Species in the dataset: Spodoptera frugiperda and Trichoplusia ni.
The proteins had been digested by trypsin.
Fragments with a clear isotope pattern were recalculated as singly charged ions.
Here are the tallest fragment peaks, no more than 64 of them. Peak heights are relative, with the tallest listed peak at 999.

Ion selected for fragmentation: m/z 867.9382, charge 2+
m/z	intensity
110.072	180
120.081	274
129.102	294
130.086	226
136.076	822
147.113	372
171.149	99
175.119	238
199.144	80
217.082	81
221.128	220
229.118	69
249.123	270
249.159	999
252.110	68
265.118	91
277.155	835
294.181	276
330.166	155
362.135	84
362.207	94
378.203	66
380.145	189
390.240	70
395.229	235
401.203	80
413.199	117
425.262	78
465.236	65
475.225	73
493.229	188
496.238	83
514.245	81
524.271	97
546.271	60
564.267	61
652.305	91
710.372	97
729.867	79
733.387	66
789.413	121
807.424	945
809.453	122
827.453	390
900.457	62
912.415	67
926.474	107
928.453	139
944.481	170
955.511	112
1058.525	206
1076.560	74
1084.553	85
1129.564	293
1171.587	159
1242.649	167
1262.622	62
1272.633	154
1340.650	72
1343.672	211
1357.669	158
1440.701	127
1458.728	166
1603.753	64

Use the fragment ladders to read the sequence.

The precursor at m/z 867.9382, charge 2+, has a neutral mass of 1733.862 Da.

Start at 19.018 (water plus a proton) and follow the y series from the C-terminus:
y1 147.113: +128.095 = K
y2 294.181: +147.068 = F
y3 395.229: +101.048 = T
y4 524.271: +129.042 = E
y6 710.372: +186.101 = maybe S + V; order not shown
y7 807.424: +97.052 = P
y8 944.481: +137.057 = H
y9 1058.525: +114.044 = N
y10 1129.564: +71.039 = A
y11 1242.649: +113.085 = L/I
y12 1357.669: +115.020 = D
y13 1458.728: +101.059 = T
Interval from the last y ion to the full peptide (MH+): 276.14 = maybe L/I + Y; order not shown

b ladder, read from the N-terminal end, beginning with a proton (1.007):
b2 277.155: +276.148 = maybe L/I + Y; order not shown
b3 378.203: +101.048 = T
b4 493.229: +115.026 = D
b? 928.453: +435.224 = residues left unassigned
b? 1340.650: +412.197 = residues left unassigned
From the last b ion to the whole peptide (MH+, less water): 376.21 = residues left unassigned

From these steps alone: <gap 276.148>TDLANHP<gap 186.101>ETFK. L is written for L/I.

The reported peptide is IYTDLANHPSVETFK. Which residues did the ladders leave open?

276.148 = IY (calculated 276.147)
186.101 = SV (calculated 186.100)
Whole peptide: calculated 1733.862 Da, measured 1733.862.

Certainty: 99%
Interpreted peaks: 110.072: H immonium, 120.081: F immonium, 129.102: y(1)-18, 130.086: y(1)-17, 136.076: Y immonium, 147.113: y(1), 217.082: internal TD, 221.128: internal TF-28, 229.118: internal DL, 249.123: internal TF, 249.159: a(2), 252.110: internal NH, 265.118: internal YT, 277.155: b(2), 294.181: y(2), 330.166: internal TDL, 362.135: internal YTD-18, 378.203: b(3), 380.145: internal YTD, 395.229: y(3), 401.203: internal TDLA, 465.236: a(4), 493.229: b(4), 524.271: y(4), 710.372: y(6), 729.867: y(13)(2+), 789.413: y(7)-18, 807.424: y(7), 900.457: a(8), 926.474: y(8)-18, 928.453: b(8), 944.481: y(8), 1058.525: y(9), 1129.564: y(10), 1242.649: y(11), 1340.650: b(12), 1357.669: y(12), 1440.701: y(13)-18, 1458.728: y(13)